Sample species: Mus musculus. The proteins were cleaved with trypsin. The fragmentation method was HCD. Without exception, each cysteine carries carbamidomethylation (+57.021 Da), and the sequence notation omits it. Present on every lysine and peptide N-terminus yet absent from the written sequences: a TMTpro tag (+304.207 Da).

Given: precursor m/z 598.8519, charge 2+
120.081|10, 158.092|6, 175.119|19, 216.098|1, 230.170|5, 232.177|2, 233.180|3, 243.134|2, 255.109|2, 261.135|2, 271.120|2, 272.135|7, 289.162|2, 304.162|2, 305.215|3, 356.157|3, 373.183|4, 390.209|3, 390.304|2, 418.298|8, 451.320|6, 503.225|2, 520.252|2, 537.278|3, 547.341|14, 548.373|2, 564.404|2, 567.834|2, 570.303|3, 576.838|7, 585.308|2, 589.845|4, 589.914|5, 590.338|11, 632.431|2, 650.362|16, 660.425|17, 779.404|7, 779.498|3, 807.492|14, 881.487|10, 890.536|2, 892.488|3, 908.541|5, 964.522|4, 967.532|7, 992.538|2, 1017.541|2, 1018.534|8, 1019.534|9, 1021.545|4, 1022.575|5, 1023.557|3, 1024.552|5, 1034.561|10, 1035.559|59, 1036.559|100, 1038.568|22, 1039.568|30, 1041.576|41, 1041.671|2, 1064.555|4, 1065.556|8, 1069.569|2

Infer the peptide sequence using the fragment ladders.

The precursor at m/z 598.8519 with charge 2+ has a neutral mass of 1195.689 Da.

With water plus a proton (19.018) as the starting point, the y ladder from the C-terminus reads:
y1 175.119: +156.101 = R
y2 289.162: +114.043 = N
y3 390.209: +101.047 = T
y4 537.278: +147.069 = F
y5 650.362: +113.084 = L/I
y6 779.404: +129.042 = E
Gap from the last y ion to MH+: 417.29 = L/I with the terminal +304.21

b series read N-terminus first; origin at a proton (1.007):
b1 418.298: +417.291 = L/I with the terminal +304.21
b2 547.341: +129.043 = E
b3 660.425: +113.084 = L/I
b4 807.492: +147.067 = F
b5 908.541: +101.049 = T
b6 1022.575: +114.034 = N
Delta (MH+ - H2O - last b): 156.11 = R

Peptide match LELFTNR; calc. mass 1195.689 Da. Caveat: nothing in these steps tells L from I.

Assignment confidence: 0.99
What each peak is: 120.08 Imm-F; 158.09 y1-NH3; 175.12 y1; 272.14 y2-NH3; 289.16 y2; 305.22 intact tag; 373.18 y3-NH3; 390.21 y3; 390.30 a1; 418.30 b1; 520.25 y4-NH3; 537.28 y4; 547.34 b2; 589.85 p-H2O^2; 590.34 p-NH3^2; 632.43 a3; 650.36 y5; 660.43 b3; 779.40 y6; 779.50 a4; 807.49 b4; 890.54 b5-H2O; 908.54 b5; 1022.58 b6